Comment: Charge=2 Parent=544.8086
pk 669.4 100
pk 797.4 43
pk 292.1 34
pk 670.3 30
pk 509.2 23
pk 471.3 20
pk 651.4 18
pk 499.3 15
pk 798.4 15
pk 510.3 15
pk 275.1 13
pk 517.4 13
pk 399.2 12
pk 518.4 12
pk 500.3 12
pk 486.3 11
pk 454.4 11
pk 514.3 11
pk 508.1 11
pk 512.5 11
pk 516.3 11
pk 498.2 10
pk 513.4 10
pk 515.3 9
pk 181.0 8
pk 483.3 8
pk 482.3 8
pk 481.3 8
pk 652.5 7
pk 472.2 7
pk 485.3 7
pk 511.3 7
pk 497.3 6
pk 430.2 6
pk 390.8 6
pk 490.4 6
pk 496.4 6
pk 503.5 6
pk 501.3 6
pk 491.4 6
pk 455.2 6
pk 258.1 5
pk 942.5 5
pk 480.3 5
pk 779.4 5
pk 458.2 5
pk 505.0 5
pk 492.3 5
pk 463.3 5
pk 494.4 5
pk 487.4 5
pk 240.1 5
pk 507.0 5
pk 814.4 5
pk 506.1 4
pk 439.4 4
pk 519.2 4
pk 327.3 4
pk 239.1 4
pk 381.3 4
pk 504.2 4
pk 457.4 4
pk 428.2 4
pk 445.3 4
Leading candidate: YQKPTPVQK
Est. probability: 0.99
Elemental formula: C50H81N13O14
Error: +0.0 ppm
Intensity explained: 48%
Bonds covered: 5 of 8
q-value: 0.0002
Source protein: Probable eukaryotic initiation factor 4A (TCDM_00483, V5BS80)
Organism: Trypanosoma cruzi
Stretches of unproven order: Y1-Q2, P4-T5, P6-V7
Identified fragments: 258.1 is y2-17, 275.1 is b2-17 or y2, 292.1 is b2, 399.2 is y7^2, 471.3 is y4, 472.2 is y4 iso1, 499.3 is b4-18, 651.4 is y6-18, 652.5 is y6-18 iso1, 669.4 is y6, 670.3 is y6 iso1, 779.4 is y7-18, 797.4 is y7, 798.4 is y7 iso1, 814.4 is b7, 942.5 is b8

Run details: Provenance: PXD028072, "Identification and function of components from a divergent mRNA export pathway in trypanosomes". Species of origin: Trypanosoma cruzi Dm28c. Sample details: strain: Dm28c; genotype: wild type. Proteolysis: trypsin. What were the spectra measured on? LTQ Orbitrap XL ETD. Fragment m/z values are accurate only to about 0.5.